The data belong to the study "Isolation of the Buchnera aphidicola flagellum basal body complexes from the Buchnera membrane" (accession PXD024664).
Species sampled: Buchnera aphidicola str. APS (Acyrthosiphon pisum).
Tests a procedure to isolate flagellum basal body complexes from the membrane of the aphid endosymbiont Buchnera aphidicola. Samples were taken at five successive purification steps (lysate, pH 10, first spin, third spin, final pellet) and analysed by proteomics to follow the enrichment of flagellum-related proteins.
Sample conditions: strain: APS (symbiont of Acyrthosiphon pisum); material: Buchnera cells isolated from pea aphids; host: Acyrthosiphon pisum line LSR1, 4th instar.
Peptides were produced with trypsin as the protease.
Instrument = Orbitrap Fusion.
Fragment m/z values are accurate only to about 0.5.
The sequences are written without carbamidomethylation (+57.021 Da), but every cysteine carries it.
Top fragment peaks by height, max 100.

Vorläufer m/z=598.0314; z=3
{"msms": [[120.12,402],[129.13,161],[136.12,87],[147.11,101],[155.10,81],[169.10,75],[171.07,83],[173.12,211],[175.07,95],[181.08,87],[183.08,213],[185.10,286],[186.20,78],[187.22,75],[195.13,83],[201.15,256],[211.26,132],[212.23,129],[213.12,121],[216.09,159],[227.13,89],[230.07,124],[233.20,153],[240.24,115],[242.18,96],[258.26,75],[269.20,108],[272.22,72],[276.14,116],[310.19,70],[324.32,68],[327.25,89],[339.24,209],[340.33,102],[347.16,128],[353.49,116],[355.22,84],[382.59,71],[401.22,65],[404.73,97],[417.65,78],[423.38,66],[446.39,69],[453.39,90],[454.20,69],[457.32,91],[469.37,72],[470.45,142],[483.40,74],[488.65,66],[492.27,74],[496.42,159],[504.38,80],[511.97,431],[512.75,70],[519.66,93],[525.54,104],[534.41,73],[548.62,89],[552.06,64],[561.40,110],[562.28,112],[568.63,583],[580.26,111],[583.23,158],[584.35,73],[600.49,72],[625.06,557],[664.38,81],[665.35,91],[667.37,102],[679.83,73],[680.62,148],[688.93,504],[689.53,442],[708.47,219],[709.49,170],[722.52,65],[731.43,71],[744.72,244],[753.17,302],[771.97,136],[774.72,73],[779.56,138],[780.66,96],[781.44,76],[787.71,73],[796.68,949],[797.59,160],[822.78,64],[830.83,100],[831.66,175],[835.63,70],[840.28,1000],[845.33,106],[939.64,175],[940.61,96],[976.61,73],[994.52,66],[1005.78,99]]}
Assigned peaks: y1 (175.07), y2 (272.22), y5 (583.23), y8 2+ (483.40), y9 2+ (511.97), y10 2+ (568.63), y11 2+ (625.06), y12 2+ (688.93), y13 2+ (753.17), y14 2+ (796.68), y15 2+ (840.28), b2 (201.15), y3-H2O (355.22), y4-NH3 (469.37), y6-NH3 (722.52), b2-H2O (183.08), a2 (173.12), y5 13C (584.35)
Ranking:
* LSSQQLIGLLRPLTPR [0.99]
Modifications: none; Theoretical neutral mass: 1791.0731 Da; Precursor error: -0.4 ppm; Backbone bonds with an ion: 11 of 15; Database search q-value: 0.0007; Protein match: Sulfite reductase [NADPH] flavoprotein alpha-component (cysJ, P57503); Precursor neutral mass: 1791.072 Da